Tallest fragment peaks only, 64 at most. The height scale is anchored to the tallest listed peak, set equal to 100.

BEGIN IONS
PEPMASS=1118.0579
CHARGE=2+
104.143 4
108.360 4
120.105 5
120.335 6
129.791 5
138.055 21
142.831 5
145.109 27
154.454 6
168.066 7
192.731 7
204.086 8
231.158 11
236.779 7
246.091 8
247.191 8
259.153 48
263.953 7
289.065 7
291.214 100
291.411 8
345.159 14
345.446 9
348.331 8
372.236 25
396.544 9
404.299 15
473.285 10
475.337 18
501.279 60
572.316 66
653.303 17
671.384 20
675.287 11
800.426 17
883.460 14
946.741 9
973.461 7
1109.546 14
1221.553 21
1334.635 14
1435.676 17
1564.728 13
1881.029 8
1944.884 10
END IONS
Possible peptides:
1. (+144.10)-NLEAVETLGSTSTIC(+57.02)SDK(+144.10), carrying a sodium ion in place of a proton (+21.982 Da) at an undetermined site (high, 90%)
Measured neutral mass: 2234.101 Da
Ions assigned: {"291.214": "y1", "675.287": "y4", "1221.553": "y10", "1334.635": "y11", "1435.676": "y12", "1564.728": "y13", "259.153": "b1", "372.236": "b2", "501.279": "b3", "572.316": "b4", "671.384": "b5", "800.426": "b6", "1944.884": "b17", "883.460": "b7-H2O", "231.158": "a1", "473.285": "a3", "1109.546": "parent-NH3++", "145.109": "tag ion"}

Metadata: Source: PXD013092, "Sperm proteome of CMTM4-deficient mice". Organism: Mus musculus. Experimental condition: material: sperm; itraq mix: Cmtm4 knockout and wild type. The protease used was trypsin. Measured on Q Exactive.